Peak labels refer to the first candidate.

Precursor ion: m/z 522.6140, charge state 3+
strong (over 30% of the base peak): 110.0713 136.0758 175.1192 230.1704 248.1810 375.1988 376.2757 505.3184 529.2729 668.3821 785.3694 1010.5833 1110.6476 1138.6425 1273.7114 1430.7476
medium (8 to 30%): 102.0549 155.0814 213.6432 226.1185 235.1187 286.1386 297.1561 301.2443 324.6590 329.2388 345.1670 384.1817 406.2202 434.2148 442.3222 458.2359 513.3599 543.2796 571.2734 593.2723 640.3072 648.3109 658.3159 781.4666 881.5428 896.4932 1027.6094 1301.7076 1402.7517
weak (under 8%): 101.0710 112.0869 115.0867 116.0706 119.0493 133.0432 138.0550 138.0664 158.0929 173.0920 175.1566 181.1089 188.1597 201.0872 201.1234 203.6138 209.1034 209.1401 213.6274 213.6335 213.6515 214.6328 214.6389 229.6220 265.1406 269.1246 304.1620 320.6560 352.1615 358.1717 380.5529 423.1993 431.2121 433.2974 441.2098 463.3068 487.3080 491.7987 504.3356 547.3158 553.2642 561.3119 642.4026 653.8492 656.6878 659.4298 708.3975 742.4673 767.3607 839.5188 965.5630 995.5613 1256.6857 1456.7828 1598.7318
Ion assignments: {"101.0710": "immonium Q", "102.0549": "immonium E", "110.0713": "immonium H", "136.0758": "immonium Y", "230.1704": "tag ion", "235.1187": "b2", "286.1386": "b5 2+", "297.1561": "int(PQA)", "345.1670": "b3-H2O", "352.1615": "int(HVD)", "376.2757": "y1", "384.1817": "b7-H2O 2+", "406.2202": "a4", "423.1993": "int(AHVD)", "434.2148": "b4", "487.3080": "y2-H2O", "505.3184": "y2", "543.2796": "a5", "553.2642": "b5-H2O", "571.2734": "b5", "648.3109": "int(PQAHVD)", "668.3821": "y3", "767.3607": "b7-H2O", "781.4666": "y4", "785.3694": "b7", "896.4932": "y5", "995.5613": "y6"}
Candidate sequences:
1. HPQAHVDIYEK[TMT6plex] (99%)
Modifications: a TMT 6/10/11-plex tag on K11
Molecular formula: C68[13C]4H109N18[15N]O20
Bond coverage: 8 of 10
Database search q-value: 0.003
Protein: NADPH:adrenodoxin oxidoreductase, mitochondrial (FDXR, P22570)
Neutral mass: 1564.820 Da
Order not shown by the fragments: H1-P2, Q3-A4

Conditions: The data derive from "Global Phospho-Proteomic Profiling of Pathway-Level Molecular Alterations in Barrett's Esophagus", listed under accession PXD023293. The sample comes from Homo sapiens. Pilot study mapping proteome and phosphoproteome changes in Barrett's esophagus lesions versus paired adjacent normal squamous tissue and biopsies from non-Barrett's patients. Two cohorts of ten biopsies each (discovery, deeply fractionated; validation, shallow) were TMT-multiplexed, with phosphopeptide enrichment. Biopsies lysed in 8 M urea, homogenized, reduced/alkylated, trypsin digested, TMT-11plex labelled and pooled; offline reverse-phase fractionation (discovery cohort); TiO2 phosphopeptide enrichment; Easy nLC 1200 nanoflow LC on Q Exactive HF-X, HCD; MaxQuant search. Sample conditions: material: esophageal biopsy; multiplexed: Barrett's esophagus, paired adjacent normal and non-Barrett's control biopsies. The peptides come from proteins digested with trypsin. Measurements were performed with Q Exactive HF-X as the instrument. Peaks come from MaxQuant's processed lists, in which most multiply charged fragments are given as 1+.